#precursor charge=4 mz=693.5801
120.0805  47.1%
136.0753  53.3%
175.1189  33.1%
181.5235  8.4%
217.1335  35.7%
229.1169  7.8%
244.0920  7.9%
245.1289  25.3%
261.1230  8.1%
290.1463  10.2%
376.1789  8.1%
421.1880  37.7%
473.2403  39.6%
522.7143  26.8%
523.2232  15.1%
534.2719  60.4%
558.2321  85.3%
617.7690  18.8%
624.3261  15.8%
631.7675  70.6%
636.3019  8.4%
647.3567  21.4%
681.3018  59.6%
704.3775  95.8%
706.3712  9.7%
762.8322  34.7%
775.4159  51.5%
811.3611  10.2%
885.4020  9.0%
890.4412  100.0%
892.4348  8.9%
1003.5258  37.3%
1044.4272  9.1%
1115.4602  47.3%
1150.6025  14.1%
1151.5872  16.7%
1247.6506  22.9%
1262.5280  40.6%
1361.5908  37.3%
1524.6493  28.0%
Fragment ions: 175.1189 -> y1+; 290.1463 -> y2+; 421.1880 -> y3+; 534.2719 -> y4+; 647.3567 -> y5+; 704.3775 -> y6+; 775.4159 -> y7+; 890.4412 -> y8+; 1003.5258 -> y9+; 1150.6025 -> y10+; 1247.6506 -> y11+; 624.3261 -> y11++; 376.1789 -> b3+; 1044.4272 -> b8+; 522.7143 -> b8++; 1115.4602 -> b9+; 558.2321 -> b9++; 1262.5280 -> b10+; 631.7675 -> b10++; 1361.5908 -> b11+; 681.3018 -> b11++; 1524.6493 -> b12+; 762.8322 -> b12++; 811.3611 -> b13++; 217.1335 -> internal-PF-CO; 229.1169 -> internal-LD; 244.0920 -> internal-QD; 245.1289 -> internal-PF; 261.1230 -> internal-YP; 473.2403 -> internal-PFLD; 120.0805 -> immonium F; 136.0753 -> immonium Y
Shortlist:
1. THHFYQDDAFVYPFLDAGLLMDR (99%)
Formula: C129H179N31O36S; Theoretical neutral mass: 2770.2850 Da; Precursor error: +2.3 ppm; Matched intensity: 93%; Cleavages seen: 16 of 22; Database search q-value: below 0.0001; Source protein: N-acetylgalactosaminide beta-1,3-galactosyltransferase (TGME49_239752, S8FAQ9); Residues: 202-224; Organism: Toxoplasma gondii; Precursor neutral mass: 2770.291 Da

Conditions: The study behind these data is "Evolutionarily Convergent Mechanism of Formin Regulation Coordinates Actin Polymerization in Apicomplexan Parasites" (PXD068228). Sample organism: Toxoplasma gondii ME49. Experimental condition: strain: ME49; extract: in-gel tryptic digest. Digestion protease: trypsin. Source instrument: Orbitrap Eclipse.